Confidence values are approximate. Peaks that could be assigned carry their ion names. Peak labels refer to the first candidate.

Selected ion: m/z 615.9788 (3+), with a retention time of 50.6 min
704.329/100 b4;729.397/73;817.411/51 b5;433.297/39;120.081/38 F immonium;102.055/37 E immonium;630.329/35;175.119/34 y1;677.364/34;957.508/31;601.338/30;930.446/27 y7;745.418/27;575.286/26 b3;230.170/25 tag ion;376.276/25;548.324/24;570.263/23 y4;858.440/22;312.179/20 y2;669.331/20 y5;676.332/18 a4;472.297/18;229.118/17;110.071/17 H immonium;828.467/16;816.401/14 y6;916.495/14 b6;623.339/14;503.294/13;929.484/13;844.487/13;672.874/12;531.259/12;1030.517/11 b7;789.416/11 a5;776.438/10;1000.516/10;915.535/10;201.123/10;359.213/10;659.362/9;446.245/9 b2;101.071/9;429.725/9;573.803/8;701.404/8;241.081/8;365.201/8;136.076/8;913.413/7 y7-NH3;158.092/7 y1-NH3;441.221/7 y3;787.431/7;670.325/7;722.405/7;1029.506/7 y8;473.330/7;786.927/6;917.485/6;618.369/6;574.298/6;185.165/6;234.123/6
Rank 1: [TMT6plex]-SEEEIVNFVEEHR - firm, 99%
Calculated mass: 1844.9107 Da
Error: +2.1 ppm
Intensity explained: 45%
Backbone bonds with an ion: 11 of 12
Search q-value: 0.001
Source protein: Calsequestrin-1 (CASQ1, P31415)
Location: 248-260
Organism: Homo sapiens
Measured neutral mass: 1844.915 Da
Specificity: one end was not made by the enzyme
Order taken from the database: S1-E2

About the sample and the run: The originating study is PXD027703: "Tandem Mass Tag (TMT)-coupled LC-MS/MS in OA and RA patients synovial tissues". Species: Homo sapiens. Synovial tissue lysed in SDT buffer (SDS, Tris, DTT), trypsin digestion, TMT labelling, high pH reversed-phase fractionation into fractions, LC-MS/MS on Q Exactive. Conditions of this sample: run type: fraction series; material: synovial tissue; mixed groups: rheumatoid arthritis pools and osteoarthritis pools; extract: high pH reversed-phase peptide fraction. Protein cleavage by trypsin. These are HCD spectra acquired on Q Exactive.